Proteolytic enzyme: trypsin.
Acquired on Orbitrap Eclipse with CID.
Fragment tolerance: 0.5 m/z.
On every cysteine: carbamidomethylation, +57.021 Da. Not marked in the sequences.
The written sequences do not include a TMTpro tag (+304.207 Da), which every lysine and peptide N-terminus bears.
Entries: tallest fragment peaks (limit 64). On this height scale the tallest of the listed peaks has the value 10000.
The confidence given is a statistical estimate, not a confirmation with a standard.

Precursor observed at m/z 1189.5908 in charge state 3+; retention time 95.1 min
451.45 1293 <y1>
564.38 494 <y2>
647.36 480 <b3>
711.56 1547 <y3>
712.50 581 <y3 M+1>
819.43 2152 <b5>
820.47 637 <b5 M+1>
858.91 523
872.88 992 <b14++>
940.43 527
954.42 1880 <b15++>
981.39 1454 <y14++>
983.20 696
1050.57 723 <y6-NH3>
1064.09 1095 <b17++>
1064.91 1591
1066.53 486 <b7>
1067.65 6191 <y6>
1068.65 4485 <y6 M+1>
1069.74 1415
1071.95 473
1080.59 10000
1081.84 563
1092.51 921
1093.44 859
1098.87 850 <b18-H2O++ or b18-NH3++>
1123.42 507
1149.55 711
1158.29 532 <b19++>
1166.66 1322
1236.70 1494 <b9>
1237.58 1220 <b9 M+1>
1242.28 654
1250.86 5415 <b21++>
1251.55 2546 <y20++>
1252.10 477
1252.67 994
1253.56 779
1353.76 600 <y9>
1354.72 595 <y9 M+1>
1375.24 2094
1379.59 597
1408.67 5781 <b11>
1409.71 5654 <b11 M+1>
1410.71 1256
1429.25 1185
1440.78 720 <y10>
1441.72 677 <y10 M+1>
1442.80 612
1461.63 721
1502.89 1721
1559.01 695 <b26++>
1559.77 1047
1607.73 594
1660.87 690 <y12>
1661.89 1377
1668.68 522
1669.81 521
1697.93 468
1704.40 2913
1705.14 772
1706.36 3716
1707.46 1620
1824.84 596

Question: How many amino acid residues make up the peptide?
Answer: Its length is 27 residues.

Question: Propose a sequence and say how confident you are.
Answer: TQLGDCSGIGDPTHYGYSTGQPCVFIK
Confidence: almost certain
Competing matches: none close

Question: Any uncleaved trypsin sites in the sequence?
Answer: No missed sites.

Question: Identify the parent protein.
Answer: Sodium/potassium-transporting ATPase subunit beta-2 (Atp1b2, P14231), residues 155 to 181.

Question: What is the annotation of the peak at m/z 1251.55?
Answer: m/z 1251.55 is y20++: the last 20 residues (GIGDPTHYGYSTGQPCVFIK), charge 2+.

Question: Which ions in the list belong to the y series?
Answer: y1, y2, y3, y6, y9, y10, y12, y14 and y20.